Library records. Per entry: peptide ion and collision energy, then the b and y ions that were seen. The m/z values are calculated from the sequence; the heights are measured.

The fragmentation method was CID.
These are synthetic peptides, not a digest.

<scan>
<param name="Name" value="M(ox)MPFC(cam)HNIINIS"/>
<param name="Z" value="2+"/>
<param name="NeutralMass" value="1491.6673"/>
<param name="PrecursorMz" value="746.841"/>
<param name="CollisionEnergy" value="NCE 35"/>
<mz>279.0832 333.1768 446.2609 524.2141 580.7561 607.8030 637.7776 673.3879 683.2350 694.3196 820.2939 934.3369 970.4775 1047.4209 1160.5050 1214.5986 1274.5479</mz>
<ab>7 3 3 19 10 5 59 2 2 100 1 2 2 13 22 19 3</ab>
<label>"b2" "y3" "y4" "b8^2" "b9^2" "y10^2" "b10^2" "y6" "b5" "b11^2" "b6" "b7" "y8" "b8" "b9" "y10" "b10"</label>
</scan>

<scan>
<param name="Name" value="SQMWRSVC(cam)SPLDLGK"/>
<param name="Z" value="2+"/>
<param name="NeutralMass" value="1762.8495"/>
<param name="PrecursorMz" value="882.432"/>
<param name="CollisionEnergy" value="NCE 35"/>
<mz>317.2183 347.1384 432.2453 494.7602 518.2286 533.2177 538.2762 545.3293 561.7446 610.2710 616.3268 642.3821 666.8130 689.3188 709.3665 724.3265 729.4141 774.8867 776.3508 780.8685 809.3793 838.9160 875.4193 889.4448 988.5132 1035.4498 1075.5452 1122.4819 1219.5347 1231.6464 1332.6188 1417.7256 1447.6456 1548.7661 1560.7297 1617.7512</mz>
<ab>36 5 17 1 1 3 3 3 3 1 3 34 3 21 6 9 26 19 16 7 12 19 15 2 3 32 17 66 4 8 29 5 100 2 33 16</ab>
<label>"y3" "b3" "y4" "y9^2" "b8^2" "b4" "y10^2" "y5" "b9^2" "b10^2" "y11^2" "y6" "b11^2" "b5" "y12^2" "b12^2" "y7" "y13^2" "b6" "b13^2" "b14^2" "y14^2" "b7" "y8" "y9" "b8" "y10" "b9" "b10" "y11" "b11" "y12" "b12" "y13" "b13" "b14"</label>
</scan>

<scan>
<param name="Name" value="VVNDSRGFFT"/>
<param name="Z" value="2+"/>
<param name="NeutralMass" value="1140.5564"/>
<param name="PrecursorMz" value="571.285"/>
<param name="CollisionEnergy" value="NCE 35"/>
<mz>199.1441 267.1339 313.1870 415.1956 428.2140 438.2221 471.2238 472.2170 511.7563 515.2460 521.7513 627.3250 671.3471 714.3569 728.3686 829.3839 875.4370 943.4268 1022.5054 1042.4952</mz>
<ab>16 27 5 2 7 8 5 21 71 5 9 4 12 16 5 15 76 100 25 3</ab>
<label>"b2" "y2" "b3" "y7^2" "b4" "b8^2" "y4" "y8^2" "b9^2" "b5" "y9^2" "y5" "b6" "y6" "b7" "y7" "b8" "y8" "b9" "y9"</label>
</scan>

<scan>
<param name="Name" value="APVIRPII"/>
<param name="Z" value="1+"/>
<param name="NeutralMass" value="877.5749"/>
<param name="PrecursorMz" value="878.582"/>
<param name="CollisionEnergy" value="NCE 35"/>
<mz>268.1656 342.2387 381.2496 498.3398 537.3508 611.4239 634.4035 710.4923 747.4875 807.5451</mz>
<ab>7 5 11 4 100 8 4 4 39 2</ab>
<label>"b3" "y3" "b4" "y4" "b5" "y5" "b6" "y6" "b7" "y7"</label>
</scan>

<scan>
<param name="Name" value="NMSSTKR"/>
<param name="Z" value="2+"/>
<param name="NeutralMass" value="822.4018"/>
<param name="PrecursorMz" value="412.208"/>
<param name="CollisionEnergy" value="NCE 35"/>
<mz>175.1190 246.0907 289.6665 303.2139 333.1227 355.1867 491.2936 578.3256 709.3661</mz>
<ab>5 19 7 1 6 25 23 100 3</ab>
<label>"y1" "b2" "y5^2" "y2" "b3" "y6^2" "y4" "y5" "y6"</label>
</scan>

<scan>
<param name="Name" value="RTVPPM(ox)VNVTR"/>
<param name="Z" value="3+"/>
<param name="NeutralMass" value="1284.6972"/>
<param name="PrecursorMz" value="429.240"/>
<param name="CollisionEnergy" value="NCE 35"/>
<mz>129.5817 175.1190 179.1159 227.6423 245.1426 258.1561 276.1666 294.6768 349.6863 357.2245 375.2350 399.2206 416.7209 454.2773 456.2420 465.2473 489.2780 505.7762 514.7815 551.3300 556.3000 565.3054 588.3464 698.3654 735.3818 797.4338 832.4346</mz>
<ab>2 4 3 22 3 2 69 15 100 70 25 35 61 6 23 46 59 28 4 1 6 1 77 34 6 3 2</ab>
<label>"b2^2" "y1" "b3^2" "b4^2" "y4^2" "b2" "y2" "y5^2" "b6^2" "b3" "y3" "b7^2" "y7^2" "b4" "b8^2" "y8^2" "y4" "b9^2" "y9^2" "b5" "b10^2" "y10^2" "y5" "b6" "y6" "b7" "y7"</label>
</scan>

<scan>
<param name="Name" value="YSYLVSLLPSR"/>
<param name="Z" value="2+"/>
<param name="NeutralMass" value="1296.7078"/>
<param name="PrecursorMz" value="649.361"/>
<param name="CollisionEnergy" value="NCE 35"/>
<mz>251.1026 359.2037 386.2398 414.1660 442.7818 472.2878 524.3135 527.2500 567.8295 585.3719 626.3184 672.4039 713.3505 771.4723 826.4345 884.5564 939.5186 1047.6198</mz>
<ab>2 95 2 8 1 100 8 24 1 29 51 85 7 40 34 15 52 8</ab>
<label>"b2" "y3" "y7^2" "b3" "y8^2" "y4" "y9^2" "b4" "y10^2" "y5" "b5" "y6" "b6" "y7" "b7" "y8" "b8" "y9"</label>
</scan>

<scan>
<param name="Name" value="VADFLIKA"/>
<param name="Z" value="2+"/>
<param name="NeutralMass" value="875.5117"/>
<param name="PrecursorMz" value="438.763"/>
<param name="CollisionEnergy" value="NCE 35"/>
<mz>171.1128 218.1499 286.1397 331.2340 353.7103 389.2289 394.2393 433.2082 444.3181 546.2922 591.3865 659.3763 706.4134 777.4505 787.4713</mz>
<ab>30 30 14 19 1 2 73 2 6 20 17 82 100 20 13</ab>
<label>"b2" "y2" "b3" "y3" "y6^2" "y7^2" "b7^2" "b4" "y4" "b5" "y5" "b6" "y6" "y7" "b7"</label>
</scan>